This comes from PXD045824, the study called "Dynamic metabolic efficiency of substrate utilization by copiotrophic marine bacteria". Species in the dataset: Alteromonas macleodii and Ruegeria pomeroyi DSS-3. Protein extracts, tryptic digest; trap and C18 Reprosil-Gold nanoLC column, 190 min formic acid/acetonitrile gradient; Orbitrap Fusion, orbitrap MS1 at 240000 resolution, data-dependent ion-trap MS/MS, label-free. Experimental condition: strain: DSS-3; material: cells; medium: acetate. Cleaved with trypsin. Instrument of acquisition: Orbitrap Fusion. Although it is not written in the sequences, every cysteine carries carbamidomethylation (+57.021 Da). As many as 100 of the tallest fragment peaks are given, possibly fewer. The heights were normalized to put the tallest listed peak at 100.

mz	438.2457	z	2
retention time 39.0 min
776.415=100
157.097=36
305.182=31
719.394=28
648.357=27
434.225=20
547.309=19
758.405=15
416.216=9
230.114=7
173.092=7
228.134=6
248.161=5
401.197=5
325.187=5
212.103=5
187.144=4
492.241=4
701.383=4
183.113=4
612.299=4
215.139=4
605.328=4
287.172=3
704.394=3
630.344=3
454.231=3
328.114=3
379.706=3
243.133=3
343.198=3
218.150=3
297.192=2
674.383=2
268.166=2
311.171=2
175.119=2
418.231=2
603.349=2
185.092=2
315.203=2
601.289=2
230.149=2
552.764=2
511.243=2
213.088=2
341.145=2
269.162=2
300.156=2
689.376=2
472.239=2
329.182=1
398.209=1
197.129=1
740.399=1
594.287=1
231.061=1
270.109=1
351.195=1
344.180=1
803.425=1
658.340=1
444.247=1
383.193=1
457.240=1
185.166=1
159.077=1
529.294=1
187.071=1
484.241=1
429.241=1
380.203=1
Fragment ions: y2 +TK (248.16), y3 +G (305.18), y4 +E (434.23), y5 +L (547.31), y6 +T (648.36), y7 +A (719.39), y8 +G (776.42), b2 +VG (157.10), b3 +A (228.13), b4 +T (329.18), y2-H2O (230.15), y3-H2O (287.17), y4-H2O (416.22), y5-H2O (529.29), y6-H2O (630.34), y7-H2O (701.38), y7-H2O^2+ (351.20), y8-H2O (758.41), y8-H2O^2+ (379.71), b4-H2O (311.17), parent-H2O^2+ (429.24), int GT (159.08), int AT (173.09), int EG (187.07), int TL-CO (187.14), int TL-H2O (197.13), int GAT-H2O (212.10), int TL (215.14), int GAT (230.11), int LE (243.13), int LEG (300.16), int GATL (343.20), int TLE (344.18)
Top candidate: VGATLEGTK
Confidence in the match: 99%
Competing matches: none found
Modified residues: none
Chemical formula: C37H66N10O14
Calculated mass: 874.4760 Da
Mass error: +1.0 ppm
Intensity explained: 81%
Cleavages seen: 7 of 8
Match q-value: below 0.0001
From protein: Twin-arginine translocation pathway signal sequence domain protein, putative (SPO2077, Q5LRP8)
Protein's organism: Ruegeria pomeroyi
Observed mass: 874.477 Da